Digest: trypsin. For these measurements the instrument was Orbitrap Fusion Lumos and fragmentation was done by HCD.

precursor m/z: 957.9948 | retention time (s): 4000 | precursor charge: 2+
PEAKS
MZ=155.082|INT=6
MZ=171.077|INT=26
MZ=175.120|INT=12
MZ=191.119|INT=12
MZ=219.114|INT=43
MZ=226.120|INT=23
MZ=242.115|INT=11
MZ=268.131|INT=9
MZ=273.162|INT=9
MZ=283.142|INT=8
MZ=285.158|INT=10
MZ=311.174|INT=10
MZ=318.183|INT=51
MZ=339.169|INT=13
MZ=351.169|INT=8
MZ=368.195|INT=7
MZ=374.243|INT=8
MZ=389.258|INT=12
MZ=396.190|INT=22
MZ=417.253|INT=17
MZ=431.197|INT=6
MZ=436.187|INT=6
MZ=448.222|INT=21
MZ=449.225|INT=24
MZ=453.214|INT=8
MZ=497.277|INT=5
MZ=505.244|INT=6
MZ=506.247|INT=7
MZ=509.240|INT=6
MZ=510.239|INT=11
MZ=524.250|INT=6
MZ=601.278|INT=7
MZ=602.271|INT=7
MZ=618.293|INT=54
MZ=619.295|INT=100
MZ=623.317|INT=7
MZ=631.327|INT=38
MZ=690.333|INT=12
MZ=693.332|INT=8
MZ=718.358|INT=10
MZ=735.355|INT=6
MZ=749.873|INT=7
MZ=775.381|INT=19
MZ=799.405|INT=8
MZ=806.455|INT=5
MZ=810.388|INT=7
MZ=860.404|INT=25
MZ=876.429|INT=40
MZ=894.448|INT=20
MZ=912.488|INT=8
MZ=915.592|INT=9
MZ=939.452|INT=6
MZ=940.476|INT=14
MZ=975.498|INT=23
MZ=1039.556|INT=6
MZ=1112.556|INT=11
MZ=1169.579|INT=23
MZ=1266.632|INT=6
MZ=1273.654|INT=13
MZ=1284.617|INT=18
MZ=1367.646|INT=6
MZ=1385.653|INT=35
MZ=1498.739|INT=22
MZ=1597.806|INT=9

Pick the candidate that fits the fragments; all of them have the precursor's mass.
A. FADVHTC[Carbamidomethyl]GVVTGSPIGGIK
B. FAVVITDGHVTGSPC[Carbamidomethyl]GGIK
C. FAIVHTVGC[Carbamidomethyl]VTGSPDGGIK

Candidate B.

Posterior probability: 99%
Annotation: 191.119 [a2], 219.114 [b2], 242.115 [int GSP], 318.183 [b3], 374.243 [y4], 389.258 [a4], 417.253 [b4], 631.327 [y6], 693.332 [y14++], 718.358 [y7], 749.873 [y15++], 775.381 [y8], 799.405 [y16++], 876.429 [y9], 975.498 [y10], 1039.556 [b10], 1112.556 [y11], 1169.579 [y12], 1284.617 [y13], 1367.646 [y14-H2O], 1385.653 [y14], 1498.739 [y15], 1597.806 [y16]